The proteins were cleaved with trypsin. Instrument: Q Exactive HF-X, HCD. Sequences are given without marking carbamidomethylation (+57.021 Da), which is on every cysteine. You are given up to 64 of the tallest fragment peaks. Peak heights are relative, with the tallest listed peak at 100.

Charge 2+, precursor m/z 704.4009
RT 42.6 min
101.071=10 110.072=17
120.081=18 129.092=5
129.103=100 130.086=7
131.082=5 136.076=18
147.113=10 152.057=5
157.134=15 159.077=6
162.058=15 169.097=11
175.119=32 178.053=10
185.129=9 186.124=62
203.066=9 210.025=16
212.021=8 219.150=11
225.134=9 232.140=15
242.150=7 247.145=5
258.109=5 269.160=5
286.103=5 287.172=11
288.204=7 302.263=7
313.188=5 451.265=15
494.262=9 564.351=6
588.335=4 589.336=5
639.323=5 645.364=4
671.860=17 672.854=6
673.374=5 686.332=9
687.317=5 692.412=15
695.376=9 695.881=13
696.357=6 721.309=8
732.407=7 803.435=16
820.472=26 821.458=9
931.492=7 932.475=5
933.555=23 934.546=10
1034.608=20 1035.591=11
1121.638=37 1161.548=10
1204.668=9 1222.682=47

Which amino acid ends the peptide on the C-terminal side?
Arginine, i.e. R.

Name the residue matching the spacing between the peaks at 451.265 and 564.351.
The spacing comes out at 113.086. That corresponds to leucine or isoleucine (L/I), residue mass 113.084.

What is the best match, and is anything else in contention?
#1 GKTSTLQQLYIR 99%

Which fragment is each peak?
b2 186.124, y10 1222.682, y9 1121.638, y1 175.119, y6 820.472, y7 933.555, y8 1034.608, imm. Y 136.076, y5 692.412, y3 451.265, b3 287.172, b2-NH3 169.097, imm. Q 101.071, y10-H2O 1204.668, LQ internal 242.150, y2 288.204, y4 564.351, b3-H2O 269.160, b6 588.335